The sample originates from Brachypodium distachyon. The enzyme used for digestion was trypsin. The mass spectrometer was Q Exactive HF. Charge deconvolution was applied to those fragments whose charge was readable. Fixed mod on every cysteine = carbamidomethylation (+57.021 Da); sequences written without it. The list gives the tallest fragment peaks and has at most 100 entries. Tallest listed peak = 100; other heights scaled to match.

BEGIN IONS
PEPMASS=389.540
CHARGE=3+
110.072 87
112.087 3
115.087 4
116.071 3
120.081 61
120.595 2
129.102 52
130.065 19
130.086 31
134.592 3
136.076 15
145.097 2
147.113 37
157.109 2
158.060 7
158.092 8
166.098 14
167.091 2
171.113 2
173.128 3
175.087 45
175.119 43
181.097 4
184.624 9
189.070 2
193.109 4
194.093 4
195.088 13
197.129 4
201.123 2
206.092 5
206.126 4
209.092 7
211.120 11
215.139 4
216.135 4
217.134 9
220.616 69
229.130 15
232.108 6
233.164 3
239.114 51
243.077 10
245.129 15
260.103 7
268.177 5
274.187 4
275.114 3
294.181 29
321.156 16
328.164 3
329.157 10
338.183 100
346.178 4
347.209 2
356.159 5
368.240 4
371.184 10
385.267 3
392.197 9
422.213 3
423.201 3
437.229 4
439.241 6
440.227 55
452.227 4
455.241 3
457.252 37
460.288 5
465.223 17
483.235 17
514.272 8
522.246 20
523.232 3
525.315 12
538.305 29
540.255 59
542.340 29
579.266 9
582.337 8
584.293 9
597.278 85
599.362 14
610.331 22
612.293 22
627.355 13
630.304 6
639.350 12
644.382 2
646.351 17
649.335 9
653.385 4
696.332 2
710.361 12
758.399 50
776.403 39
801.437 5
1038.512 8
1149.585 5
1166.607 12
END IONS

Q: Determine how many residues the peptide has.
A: Residue count: 9.

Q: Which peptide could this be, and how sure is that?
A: KRGDLGW[+15.9949]YR
How sure: fairly confident, 90%
Other candidates: none

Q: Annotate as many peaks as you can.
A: 112.087 (Imm-R-17), 134.592 (b2-17(2+)), 136.076 (Imm-Y), 157.109 (y1-18), 158.092 (y1-17), 175.119 (y1), 220.616 (b4-17(2+)), 229.130 (b4(2+)), 268.177 (b2-17), 321.156 (y2-17), 329.157 (internal RGD), 338.183 (y2), 439.241 (b4-18), 440.227 (b4-17), 457.252 (b4), 522.246 (y3-18), 523.232 (y3-17), 540.255 (y3), 579.266 (y4-18), 597.278 (y4), 599.362 (a6), 610.331 (b6-17), 627.355 (b6), 710.361 (y5), 1038.512 (y8), 1166.607 (precursor)

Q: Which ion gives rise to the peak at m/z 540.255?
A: For m/z 540.255, the assignment is y3: the last 3 residues (WYR), charge 1+.

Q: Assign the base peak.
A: The ion observed at m/z 338.183 is y2. It represents the last 2 residues (YR), charge 1+.

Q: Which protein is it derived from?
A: Uncharacterized protein (LOC100827723, I1IQE0), residues 172 to 180.